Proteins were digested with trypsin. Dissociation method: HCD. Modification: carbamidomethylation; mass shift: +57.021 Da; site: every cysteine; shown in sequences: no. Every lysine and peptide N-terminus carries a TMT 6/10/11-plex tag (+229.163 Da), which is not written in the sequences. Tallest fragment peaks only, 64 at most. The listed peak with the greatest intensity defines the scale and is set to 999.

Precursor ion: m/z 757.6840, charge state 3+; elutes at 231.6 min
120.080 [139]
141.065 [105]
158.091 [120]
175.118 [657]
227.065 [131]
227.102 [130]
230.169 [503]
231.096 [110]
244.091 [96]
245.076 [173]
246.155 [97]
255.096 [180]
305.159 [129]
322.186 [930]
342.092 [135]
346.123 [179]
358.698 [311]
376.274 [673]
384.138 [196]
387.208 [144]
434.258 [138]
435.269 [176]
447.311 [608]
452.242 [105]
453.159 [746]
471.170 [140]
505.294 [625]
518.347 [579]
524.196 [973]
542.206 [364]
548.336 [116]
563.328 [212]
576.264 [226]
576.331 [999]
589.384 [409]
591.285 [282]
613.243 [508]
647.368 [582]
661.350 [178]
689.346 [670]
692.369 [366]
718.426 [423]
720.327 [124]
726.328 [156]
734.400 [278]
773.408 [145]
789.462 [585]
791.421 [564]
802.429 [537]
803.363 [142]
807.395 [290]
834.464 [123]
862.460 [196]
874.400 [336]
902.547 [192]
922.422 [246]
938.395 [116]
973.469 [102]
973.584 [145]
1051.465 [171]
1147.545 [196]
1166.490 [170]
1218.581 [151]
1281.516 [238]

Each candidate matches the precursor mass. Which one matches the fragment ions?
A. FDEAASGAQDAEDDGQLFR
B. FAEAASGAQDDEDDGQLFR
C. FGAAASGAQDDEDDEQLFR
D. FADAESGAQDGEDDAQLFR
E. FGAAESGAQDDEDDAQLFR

C fits best.

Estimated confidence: firm
Peak annotations: 120.080 immonium F, 158.091 y1-NH3, 175.118 y1, 230.169 cleaved tag, 305.159 y2-NH3, 322.186 y2, 434.258 b2, 435.269 y3, 505.294 b3, 548.336 a4, 563.328 y4, 576.331 b4, 647.368 b5, 692.369 y5, 734.400 b6, 773.408 b7-H2O, 791.421 b7, 807.395 y6, 834.464 a8, 862.460 b8, 922.422 y7, 1051.465 y8, 1166.490 y9, 1281.516 y10